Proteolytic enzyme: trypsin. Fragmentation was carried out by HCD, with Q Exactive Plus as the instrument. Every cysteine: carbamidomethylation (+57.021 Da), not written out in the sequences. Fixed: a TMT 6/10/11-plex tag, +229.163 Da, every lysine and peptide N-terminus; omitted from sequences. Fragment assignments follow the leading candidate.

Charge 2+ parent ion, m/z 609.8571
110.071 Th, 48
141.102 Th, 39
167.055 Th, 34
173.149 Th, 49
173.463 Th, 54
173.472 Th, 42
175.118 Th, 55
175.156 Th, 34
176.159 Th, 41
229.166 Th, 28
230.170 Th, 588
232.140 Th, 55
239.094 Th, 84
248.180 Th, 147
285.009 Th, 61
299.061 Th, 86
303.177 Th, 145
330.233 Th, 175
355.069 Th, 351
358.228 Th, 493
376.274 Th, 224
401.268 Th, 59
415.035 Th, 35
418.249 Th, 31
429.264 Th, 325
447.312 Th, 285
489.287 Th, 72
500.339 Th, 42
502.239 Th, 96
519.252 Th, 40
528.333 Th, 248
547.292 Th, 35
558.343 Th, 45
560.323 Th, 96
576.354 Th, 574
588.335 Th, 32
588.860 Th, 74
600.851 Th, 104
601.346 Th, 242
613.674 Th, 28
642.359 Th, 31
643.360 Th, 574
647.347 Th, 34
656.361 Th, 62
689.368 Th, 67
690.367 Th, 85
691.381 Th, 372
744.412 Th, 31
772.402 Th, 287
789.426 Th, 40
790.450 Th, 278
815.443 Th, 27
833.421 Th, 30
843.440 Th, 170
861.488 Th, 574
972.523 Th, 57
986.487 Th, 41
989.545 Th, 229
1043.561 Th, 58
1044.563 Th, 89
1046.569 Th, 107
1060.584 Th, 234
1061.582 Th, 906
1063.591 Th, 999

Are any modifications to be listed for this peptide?
No, there is none to report.

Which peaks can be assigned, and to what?
y1 +K 376.27, y2 +A 447.31, y3 +E 576.35, y4 +D 691.38, y5 +V 790.45, y6 +A 861.49, b1 +Q 358.23, b2 +A 429.26, b3 +V 528.33, b4 +D 643.36, b5 +E 772.40, b6 +A 843.44, y3-18 558.34, a1 330.23, a2 401.27, a3 500.34, a5 744.41, a6 815.44, prec-18(2+) 600.85, prec-17(2+) 601.35, intact tag 230.17

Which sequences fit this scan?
{"QAVDEAK": 0.99}

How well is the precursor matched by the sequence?
Calculated m/z: 609.8583; error: -2.0 ppm.